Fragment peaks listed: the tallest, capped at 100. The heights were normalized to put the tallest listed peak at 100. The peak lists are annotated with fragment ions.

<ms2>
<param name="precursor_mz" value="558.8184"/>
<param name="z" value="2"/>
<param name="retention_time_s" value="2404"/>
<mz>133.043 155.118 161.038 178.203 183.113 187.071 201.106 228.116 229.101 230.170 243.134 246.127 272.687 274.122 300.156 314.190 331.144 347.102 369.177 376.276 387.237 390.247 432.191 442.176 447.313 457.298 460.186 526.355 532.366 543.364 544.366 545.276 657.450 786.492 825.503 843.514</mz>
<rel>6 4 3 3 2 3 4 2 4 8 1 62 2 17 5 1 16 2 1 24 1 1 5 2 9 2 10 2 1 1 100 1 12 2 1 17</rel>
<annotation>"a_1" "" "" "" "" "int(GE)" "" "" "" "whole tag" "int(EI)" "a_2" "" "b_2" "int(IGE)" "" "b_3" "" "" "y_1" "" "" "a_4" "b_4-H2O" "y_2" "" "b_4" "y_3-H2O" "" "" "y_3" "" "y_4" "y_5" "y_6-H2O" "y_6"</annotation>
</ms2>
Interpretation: C(+57.02)IGEIPAK(+229.16)
Probability: 0.99
Mods: carbamidomethylation on C1 and a TMT 6/10/11-plex tag on K8
Calculated monoisotopic mass: 1115.6212 Da
Matched intensity: 89%
Cleavages seen: 6 of 7
From protein: Cytochrome P450 1A2 (Cyp1a2, P00186)
Location: 456-463
Protein's organism: Mus musculus
Residues whose order the peaks leave open: C1-I2

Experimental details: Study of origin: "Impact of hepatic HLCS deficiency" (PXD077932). The sample is from Mus musculus. Experimental condition: run type: fraction series; material: liver; genotype: Hlcs floxed; time: 24 h fasted; tmt mix: eGFP-injected control and iCre-injected Hlcs liver knockout; fraction: 19. enzyme=trypsin. Spectra were recorded on Orbitrap Fusion Lumos using HCD fragmentation.